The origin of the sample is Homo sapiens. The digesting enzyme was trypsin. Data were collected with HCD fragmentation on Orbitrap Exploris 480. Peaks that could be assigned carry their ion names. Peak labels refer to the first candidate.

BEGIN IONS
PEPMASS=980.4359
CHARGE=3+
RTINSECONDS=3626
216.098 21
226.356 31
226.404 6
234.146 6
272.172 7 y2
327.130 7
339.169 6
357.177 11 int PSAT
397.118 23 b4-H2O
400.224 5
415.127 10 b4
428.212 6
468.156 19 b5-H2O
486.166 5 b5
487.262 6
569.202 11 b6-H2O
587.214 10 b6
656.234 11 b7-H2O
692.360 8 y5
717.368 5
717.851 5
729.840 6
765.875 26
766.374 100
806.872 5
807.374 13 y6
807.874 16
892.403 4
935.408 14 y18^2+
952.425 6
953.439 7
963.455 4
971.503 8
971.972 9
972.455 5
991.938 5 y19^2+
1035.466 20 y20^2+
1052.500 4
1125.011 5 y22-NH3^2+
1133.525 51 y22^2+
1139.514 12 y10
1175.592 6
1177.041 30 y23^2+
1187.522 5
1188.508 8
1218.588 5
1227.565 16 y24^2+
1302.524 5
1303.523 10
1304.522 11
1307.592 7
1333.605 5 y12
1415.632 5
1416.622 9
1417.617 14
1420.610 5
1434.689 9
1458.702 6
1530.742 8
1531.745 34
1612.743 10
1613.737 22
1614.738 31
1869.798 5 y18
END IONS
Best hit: C[+39.9949]SPSATSPVSLSSSSTSGHGSTSDC[+57.0215]LFPR
Chance of being right: 35%
Other contenders: none of these, probability 65%